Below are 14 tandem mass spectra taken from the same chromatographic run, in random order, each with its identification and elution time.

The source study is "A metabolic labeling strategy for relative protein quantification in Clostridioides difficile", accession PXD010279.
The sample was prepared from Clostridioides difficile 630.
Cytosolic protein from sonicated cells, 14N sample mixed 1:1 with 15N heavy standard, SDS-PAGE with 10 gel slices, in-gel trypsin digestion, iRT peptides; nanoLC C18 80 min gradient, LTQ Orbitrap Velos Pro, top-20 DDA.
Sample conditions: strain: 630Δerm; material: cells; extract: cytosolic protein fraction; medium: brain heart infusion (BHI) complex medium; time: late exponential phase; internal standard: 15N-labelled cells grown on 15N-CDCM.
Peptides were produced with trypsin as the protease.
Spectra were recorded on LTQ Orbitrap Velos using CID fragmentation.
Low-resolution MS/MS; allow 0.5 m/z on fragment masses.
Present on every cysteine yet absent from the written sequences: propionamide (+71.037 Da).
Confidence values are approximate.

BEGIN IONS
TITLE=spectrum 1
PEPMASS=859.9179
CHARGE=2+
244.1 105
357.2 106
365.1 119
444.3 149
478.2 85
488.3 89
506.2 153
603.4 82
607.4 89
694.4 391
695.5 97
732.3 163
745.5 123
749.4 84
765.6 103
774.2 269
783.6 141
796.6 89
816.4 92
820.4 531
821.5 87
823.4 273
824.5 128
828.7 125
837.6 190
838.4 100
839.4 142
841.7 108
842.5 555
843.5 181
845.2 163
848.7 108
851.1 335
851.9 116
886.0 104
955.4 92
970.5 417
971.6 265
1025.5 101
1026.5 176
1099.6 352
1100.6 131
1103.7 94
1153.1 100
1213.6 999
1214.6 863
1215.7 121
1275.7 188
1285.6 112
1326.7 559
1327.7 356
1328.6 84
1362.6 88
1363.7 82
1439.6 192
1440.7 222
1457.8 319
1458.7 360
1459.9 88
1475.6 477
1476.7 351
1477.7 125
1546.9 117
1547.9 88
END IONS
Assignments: 244.1 = y2 +PK, 357.2 = y3 +I, 444.3 = y4 +S, 694.4 = y6 +SY, 823.4 = y7 +E, 970.5 = y8 +F, 1099.6 = y9 +E, 1213.6 = y10 +N, 1326.7 = y11 +I, 745.5 = y12^2+ +Y, 1546.9 = y13 +G, 774.2 = y13^2+, 506.2 = b5, 749.4 = b7 +NE, 1025.5 = b9 +FE, 1275.7 = b11 +SY, 1362.6 = b12 +S, 1475.6 = b13 +I, 488.3 = b5-H2O, 603.4 = b6-NH3, 732.3 = b7-NH3, 1457.8 = b13-H2O, 365.1 = a4, 478.2 = a5, 607.4 = y5 or y10^2+, 851.1 = p-H2O^2+, 695.5 = y6 13C, 824.5 = y7 13C, 971.6 = y8 13C, 1100.6 = y9 13C, 1214.6 = y10 13C, 1327.7 = y11 13C, 1363.7 = b12 13C, 1476.7 = b13 13C, 1547.9 = y13 13C
Match: TAGYINEFESYSIPK
ID confidence: high
Recorded at 62.3 min

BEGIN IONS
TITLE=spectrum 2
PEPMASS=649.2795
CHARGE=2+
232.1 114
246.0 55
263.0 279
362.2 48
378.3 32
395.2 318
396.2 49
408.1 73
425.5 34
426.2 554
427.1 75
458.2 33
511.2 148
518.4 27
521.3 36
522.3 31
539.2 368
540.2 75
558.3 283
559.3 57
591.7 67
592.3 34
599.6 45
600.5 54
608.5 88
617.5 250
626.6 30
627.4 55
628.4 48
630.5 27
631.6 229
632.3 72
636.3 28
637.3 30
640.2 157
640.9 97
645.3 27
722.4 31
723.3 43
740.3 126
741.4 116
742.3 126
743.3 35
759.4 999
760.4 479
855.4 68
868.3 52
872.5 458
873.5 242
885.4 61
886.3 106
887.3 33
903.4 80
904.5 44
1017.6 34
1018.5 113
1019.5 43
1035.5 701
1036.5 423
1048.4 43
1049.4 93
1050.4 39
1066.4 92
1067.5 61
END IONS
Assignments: 232.1 = y2 +GR, 395.2 = y3 +Y, 558.3 = y4 +Y, 645.3 = y5 +S, 759.4 = y6 +N, 872.5 = y7 +L, 1035.5 = y8 +Y, 518.4 = y8^2+, 263.0 = b2 +DM(ox), 426.2 = b3 +Y, 539.2 = b4 +L, 740.3 = b6 +NS, 903.4 = b7 +Y, 1066.4 = b8 +Y, 378.3 = y3-NH3, 627.4 = y5-H2O, 742.3 = y6-NH3, 855.4 = y7-NH3, 1017.6 = y8-H2O, 1018.5 = y8-NH3, 408.1 = b3-H2O, 521.3 = b4-H2O, 636.3 = b5-NH3, 722.4 = b6-H2O, 723.3 = b6-NH3, 885.4 = b7-H2O, 886.3 = b7-NH3, 1048.4 = b8-H2O, 1049.4 = b8-NH3, 511.2 = a4, 640.2 = p-H2O^2+, 396.2 = y3 13C, 427.1 = b3 13C, 559.3 = y4 13C, 743.3 = y6-NH3 13C, 760.4 = y6 13C, 873.5 = y7 13C, 887.3 = b7-NH3 13C, 904.5 = b7 13C, 1019.5 = y8-NH3 13C, 1036.5 = y8 13C, 1050.4 = b8-NH3 13C, 1067.5 = b8 13C
Match: DM(ox)YLNSYYGR
ID confidence: high
Recorded at 45.0 min

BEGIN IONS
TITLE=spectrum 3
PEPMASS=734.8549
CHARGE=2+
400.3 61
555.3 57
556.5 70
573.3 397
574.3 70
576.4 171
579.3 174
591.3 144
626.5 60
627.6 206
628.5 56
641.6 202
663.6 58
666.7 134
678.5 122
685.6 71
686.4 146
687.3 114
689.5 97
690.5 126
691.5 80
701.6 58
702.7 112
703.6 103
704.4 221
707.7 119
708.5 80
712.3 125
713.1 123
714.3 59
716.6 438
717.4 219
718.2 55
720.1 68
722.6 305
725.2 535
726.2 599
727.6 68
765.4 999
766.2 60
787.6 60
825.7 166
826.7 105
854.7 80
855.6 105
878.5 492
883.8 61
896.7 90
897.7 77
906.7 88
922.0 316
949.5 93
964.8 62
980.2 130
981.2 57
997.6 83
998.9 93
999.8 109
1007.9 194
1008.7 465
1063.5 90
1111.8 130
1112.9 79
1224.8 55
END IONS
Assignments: 579.3 = y5, 678.5 = y6 +V, 765.4 = y7 +S, 878.5 = y8 +I, 949.5 = y9 +A, 1063.5 = y10 +N, 591.3 = b5, 704.4 = b6 +I, 573.3 = b5-H2O, 686.4 = b6-H2O, 726.2 = p-H2O^2+
Match: EFENAISVM(ox)DVAK
ID confidence: high
Recorded at 49.8 min

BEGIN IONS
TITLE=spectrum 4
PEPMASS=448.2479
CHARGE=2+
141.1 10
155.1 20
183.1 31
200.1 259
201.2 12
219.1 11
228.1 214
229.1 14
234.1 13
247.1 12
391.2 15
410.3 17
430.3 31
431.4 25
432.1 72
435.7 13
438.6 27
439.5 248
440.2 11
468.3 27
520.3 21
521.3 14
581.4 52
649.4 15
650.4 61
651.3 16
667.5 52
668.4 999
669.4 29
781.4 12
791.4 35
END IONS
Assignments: 468.3 = y4, 581.4 = y5 +I, 668.4 = y6 +S, 228.1 = b2 +NI, 200.1 = a2 or y2-H2O, 439.5 = p-H2O^2+, 669.4 = y6 13C
Match: NISISYAK
ID confidence: high
Recorded at 34.2 min

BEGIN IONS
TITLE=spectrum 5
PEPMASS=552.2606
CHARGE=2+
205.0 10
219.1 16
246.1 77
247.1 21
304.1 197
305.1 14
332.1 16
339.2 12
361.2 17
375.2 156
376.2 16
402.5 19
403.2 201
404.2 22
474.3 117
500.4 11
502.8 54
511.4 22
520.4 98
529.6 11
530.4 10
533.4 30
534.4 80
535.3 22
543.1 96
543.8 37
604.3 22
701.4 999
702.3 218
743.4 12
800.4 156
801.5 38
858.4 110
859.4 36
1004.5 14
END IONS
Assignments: 246.1 = y2 +AR, 361.2 = y3 +D, 604.3 = y5 +NE, 701.4 = y6 +P, 800.4 = y7 +V, 474.3 = y8^2+ +M(ox), 502.8 = y9^2+ +G, 304.1 = b3 +VGM(ox), 403.2 = b4 +V, 743.4 = b7 +PNE, 858.4 = b8 +D, 375.2 = a4, 543.1 = p-H2O^2+, 404.2 = b4 13C, 702.3 = y6 13C, 801.5 = y7 13C, 859.4 = b8 13C
Match: VGM(ox)VPNEDAR
ID confidence: high
Recorded at 20.9 min

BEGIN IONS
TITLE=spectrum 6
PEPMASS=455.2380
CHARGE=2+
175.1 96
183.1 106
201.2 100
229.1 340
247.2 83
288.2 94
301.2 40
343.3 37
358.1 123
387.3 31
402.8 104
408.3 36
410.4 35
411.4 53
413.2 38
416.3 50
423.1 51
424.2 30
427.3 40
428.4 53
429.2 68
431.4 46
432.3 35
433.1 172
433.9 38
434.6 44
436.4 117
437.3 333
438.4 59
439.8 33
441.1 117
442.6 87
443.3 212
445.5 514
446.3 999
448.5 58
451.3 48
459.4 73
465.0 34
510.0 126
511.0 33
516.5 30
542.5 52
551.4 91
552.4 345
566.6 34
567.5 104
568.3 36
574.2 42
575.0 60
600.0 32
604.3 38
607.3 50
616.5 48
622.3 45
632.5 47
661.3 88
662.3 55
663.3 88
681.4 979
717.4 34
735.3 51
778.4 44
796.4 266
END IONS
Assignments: 175.1 = y1 +R, 288.2 = y2 +I, 451.3 = y3 +Y, 552.4 = y4 +T, 681.4 = y5 +E, 796.4 = y6 +D, 229.1 = b2 +LD, 358.1 = b3 +E, 622.3 = b5 +TY, 735.3 = b6 +I, 663.3 = y5-H2O, 778.4 = y6-H2O, 441.1 = b4-H2O, 604.3 = b5-H2O, 717.4 = b6-H2O, 201.2 = a2, 446.3 = p-H2O^2+
Match: LDETYIR
ID confidence: high
Recorded at 35.9 min

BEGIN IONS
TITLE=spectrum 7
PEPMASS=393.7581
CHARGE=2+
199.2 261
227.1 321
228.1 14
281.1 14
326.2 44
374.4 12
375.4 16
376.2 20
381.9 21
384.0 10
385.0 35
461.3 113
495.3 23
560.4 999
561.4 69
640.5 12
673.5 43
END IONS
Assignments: 374.4 = y3 +QVK, 461.3 = y4 +S, 560.4 = y5 +V, 673.5 = y6 +L, 227.1 = b2 +LL, 326.2 = b3 +V, 640.5 = b6 +SQV, 199.2 = a2, 385.0 = p-H2O^2+, 561.4 = y5 13C
Match: LLVSQVK
ID confidence: high
Recorded at 29.9 min

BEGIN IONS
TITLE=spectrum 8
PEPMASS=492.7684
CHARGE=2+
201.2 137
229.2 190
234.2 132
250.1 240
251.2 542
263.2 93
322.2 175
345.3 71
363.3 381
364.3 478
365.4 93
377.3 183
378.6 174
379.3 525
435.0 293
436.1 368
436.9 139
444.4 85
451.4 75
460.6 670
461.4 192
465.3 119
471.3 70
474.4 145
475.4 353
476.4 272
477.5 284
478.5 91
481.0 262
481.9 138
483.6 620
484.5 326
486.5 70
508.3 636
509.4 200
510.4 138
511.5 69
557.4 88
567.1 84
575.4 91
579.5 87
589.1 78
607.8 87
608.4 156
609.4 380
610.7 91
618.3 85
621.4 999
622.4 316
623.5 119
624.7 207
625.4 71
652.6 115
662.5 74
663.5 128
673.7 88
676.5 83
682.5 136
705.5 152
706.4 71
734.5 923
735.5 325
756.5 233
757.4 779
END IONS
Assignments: 322.2 = y2 +M(ox)R, 451.4 = y3 +E, 508.3 = y4 +G, 621.4 = y5 +L, 734.5 = y6 +I, 251.2 = b2 +IH, 364.3 = b3 +I, 477.5 = b4 +L, 663.5 = b6 +GE, 483.6 = p-H2O^2+, 365.4 = b3 13C, 478.5 = b4 13C, 509.4 = y4 13C, 622.4 = y5 13C, 735.5 = y6 13C
Match: IHILGEM(ox)R
ID confidence: high
Recorded at 57.5 min

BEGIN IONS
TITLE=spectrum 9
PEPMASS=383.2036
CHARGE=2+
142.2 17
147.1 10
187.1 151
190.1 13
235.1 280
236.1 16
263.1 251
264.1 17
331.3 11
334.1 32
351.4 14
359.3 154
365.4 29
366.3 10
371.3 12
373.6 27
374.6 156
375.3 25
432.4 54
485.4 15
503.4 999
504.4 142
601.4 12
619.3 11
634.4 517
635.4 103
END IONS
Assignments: 331.3 = y3 +IAK, 432.4 = y4 +T, 503.4 = y5 +A, 634.4 = y6 +M, 263.1 = b2 +MM, 334.1 = b3 +A, 619.3 = b6 +TIA, 235.1 = a2, 374.6 = p-H2O^2+, 504.4 = y5 13C, 635.4 = y6 13C
Match: MMATIAK
ID confidence: high
Recorded at 25.0 min

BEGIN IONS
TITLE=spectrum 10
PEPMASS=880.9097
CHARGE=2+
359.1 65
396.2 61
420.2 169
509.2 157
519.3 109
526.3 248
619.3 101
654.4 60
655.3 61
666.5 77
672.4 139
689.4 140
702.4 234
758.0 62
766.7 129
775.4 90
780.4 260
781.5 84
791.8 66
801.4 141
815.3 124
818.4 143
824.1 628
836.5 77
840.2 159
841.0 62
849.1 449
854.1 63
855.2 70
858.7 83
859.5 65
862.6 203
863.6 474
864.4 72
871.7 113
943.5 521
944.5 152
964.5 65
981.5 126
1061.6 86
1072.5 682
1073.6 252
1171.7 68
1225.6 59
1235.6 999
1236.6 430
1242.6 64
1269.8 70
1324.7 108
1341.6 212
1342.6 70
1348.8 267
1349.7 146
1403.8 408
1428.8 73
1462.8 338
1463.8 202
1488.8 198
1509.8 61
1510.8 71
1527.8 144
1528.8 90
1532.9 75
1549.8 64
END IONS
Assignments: 420.2 = y4, 519.3 = y5 +V, 666.5 = y6 +M(ox), 780.4 = y7 +N, 943.5 = y8 +Y, 1072.5 = y9 +E, 1235.6 = y10 +Y, 1348.8 = y11 +L, 1462.8 = y12 +N, 1549.8 = y13 +S, 775.4 = y13^2+, 824.1 = y14^2+ +P, 526.3 = b5, 689.4 = b6 +Y, 818.4 = b7 +E, 981.5 = b8 +Y, 1242.6 = b10 +NM(ox), 1341.6 = b11 +V, 1428.8 = b12 +S, 396.2 = b4-NH3, 509.2 = b5-NH3, 672.4 = b6-NH3, 801.4 = b7-NH3, 964.5 = b8-NH3, 1225.6 = b10-NH3, 1324.7 = b11-NH3, 1509.8 = b13-H2O, 1510.8 = b13-NH3, 781.5 = y7 13C, 944.5 = y8 13C, 1073.6 = y9 13C, 1236.6 = y10 13C, 1342.6 = b11 13C, 1349.7 = y11 13C, 1463.8 = y12 13C
Match: NPSNLYEYNM(ox)VSVSK
ID confidence: high
Recorded at 43.1 min

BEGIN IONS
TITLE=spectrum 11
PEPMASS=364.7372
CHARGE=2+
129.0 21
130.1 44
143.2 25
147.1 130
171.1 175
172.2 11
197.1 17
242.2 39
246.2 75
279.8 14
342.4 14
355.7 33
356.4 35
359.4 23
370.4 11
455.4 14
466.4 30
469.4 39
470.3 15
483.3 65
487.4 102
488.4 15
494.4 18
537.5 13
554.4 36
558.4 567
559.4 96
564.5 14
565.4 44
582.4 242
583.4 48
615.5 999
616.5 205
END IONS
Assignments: 147.1 = y1 +K, 246.2 = y2 +V, 359.4 = y3 +I, 487.4 = y4 +Q, 558.4 = y5 +A, 615.5 = y6 +G, 171.1 = b2 +LG, 242.2 = b3 +A, 483.3 = b5 +QI, 582.4 = b6 +V, 130.1 = y1-NH3, 469.4 = y4-H2O, 466.4 = b5-NH3, 565.4 = b6-NH3, 143.2 = a2, 554.4 = a6, 488.4 = y4 13C, 559.4 = y5 13C, 583.4 = b6 13C, 616.5 = y6 13C
Match: LGAQIVK
ID confidence: high
Recorded at 25.6 min

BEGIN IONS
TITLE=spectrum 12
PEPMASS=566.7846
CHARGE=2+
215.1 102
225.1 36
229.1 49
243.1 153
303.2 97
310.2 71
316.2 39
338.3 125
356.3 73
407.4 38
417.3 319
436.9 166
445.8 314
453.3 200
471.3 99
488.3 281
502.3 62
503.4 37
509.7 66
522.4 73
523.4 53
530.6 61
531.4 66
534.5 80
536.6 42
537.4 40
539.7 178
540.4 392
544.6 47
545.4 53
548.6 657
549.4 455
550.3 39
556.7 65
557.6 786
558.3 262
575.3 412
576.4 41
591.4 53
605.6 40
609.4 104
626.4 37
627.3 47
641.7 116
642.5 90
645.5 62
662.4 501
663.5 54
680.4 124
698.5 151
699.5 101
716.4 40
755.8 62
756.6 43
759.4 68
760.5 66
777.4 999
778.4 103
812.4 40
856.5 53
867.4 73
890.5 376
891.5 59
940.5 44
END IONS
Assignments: 303.2 = y2 +QR, 417.3 = y3 +N, 488.3 = y4 +A, 575.3 = y5 +S, 662.4 = y6 +S, 777.4 = y7 +D, 890.5 = y8 +I, 445.8 = y8^2+, 502.3 = y9^2+ +L, 243.1 = b2 +EL, 356.3 = b3 +I, 471.3 = b4 +D, 716.4 = b7 +SSA, 759.4 = y7-H2O, 436.9 = y8-H2O^2+, 225.1 = b2-H2O, 338.3 = b3-H2O, 453.3 = b4-H2O, 540.4 = b5-H2O, 627.3 = b6-H2O, 812.4 = b8-H2O, 940.5 = b9-H2O, 215.1 = a2, 557.6 = p-H2O^2+, 576.4 = y5 13C, 663.5 = y6 13C, 778.4 = y7 13C, 891.5 = y8 13C
Match: ELIDSSANQR
ID confidence: high
Recorded at 27.3 min

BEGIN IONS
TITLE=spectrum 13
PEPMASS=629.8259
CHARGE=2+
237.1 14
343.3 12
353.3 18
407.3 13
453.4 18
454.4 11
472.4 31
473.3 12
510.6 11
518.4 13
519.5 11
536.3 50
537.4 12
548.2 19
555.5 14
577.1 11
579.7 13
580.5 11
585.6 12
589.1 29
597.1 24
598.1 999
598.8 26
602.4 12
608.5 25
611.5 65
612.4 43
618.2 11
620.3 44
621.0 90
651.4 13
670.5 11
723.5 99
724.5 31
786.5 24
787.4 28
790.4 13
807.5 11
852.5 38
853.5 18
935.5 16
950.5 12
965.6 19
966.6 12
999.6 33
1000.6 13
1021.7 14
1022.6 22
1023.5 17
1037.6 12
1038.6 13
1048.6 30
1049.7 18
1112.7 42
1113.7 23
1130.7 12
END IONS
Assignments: 536.3 = y4, 608.5 = b5, 723.5 = b6 +D, 852.5 = b7 +E, 999.6 = b8 +M(ox), 1112.7 = b9 +L, 621.0 = p-H2O^2+, 537.4 = y4 13C, 724.5 = b6 13C, 853.5 = b7 13C, 1000.6 = b8 13C, 1113.7 = b9 13C
Match: (pyro)-QQIVRDEM(ox)LK
ID confidence: high
Recorded at 35.8 min

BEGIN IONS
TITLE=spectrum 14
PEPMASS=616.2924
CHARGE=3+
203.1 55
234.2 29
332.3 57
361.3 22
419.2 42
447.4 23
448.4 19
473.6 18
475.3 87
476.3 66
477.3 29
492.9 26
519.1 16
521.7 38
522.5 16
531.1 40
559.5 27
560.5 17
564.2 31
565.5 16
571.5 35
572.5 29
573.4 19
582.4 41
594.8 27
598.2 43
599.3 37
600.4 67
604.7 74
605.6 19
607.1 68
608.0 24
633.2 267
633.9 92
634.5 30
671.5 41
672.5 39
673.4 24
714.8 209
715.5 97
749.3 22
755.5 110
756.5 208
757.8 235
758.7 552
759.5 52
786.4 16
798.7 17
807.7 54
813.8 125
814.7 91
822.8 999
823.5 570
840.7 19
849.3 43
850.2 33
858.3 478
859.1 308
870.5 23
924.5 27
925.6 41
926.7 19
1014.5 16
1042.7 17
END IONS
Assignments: 234.2 = y2 +SK, 633.2 = y12^2+, 714.8 = y13^2+ +Y, 757.8 = y14^2+ +S, 822.8 = y15^2+ +E, 858.3 = y16^2+ +A, 203.1 = b2 +MA, 332.3 = b3 +E, 419.2 = b4 +S, 582.4 = b5 +Y, 1014.5 = b9, 600.4 = y6-NH3, 564.2 = b5-H2O, 813.8 = y15-H2O^2+ or y15-NH3^2+
Match: MAESYGFDISKPATNSK picked at isotope +1
ID confidence: fairly high
Lower-ranked matches: HHGFEITYLDVDSEGK - very low
Different peptides fit this precursor.
Recorded at 50.0 min